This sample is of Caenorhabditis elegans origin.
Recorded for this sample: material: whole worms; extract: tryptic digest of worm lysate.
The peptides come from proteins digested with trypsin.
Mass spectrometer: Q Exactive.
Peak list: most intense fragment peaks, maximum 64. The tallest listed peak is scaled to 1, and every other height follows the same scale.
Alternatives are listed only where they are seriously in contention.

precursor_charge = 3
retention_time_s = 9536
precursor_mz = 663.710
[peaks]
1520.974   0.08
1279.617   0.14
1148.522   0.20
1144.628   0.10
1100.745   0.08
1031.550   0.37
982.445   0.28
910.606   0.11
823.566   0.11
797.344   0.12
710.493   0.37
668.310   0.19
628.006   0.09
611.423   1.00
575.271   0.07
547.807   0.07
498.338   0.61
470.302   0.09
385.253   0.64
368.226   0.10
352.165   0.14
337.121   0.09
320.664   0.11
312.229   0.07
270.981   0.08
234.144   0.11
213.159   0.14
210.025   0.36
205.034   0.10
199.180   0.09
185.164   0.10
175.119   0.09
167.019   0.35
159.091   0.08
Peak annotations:
175.119  y1
385.253  y3
498.338  y4
611.423  y5
710.493  y6
823.566  y7
910.606  y8
982.445  b8
1279.617  b11
368.226  y3-17
352.165  b6-17^2
1148.522  b10-18
185.164  int(LV-28)
213.159  int(LV)
Likeliest peptide: FSELKDDFPSLVLLPIR (0.99)
Mods: none; Calculated mass: 1988.0983 Da; Bond coverage: 8 of 16; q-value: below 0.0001; From protein: Pyridoxal-dependent decarboxylase domain-containing protein 1 (C14H10.3, B1Q254); Residues: 560-576; Species: Caenorhabditis elegans; Measured neutral mass: 1988.108 Da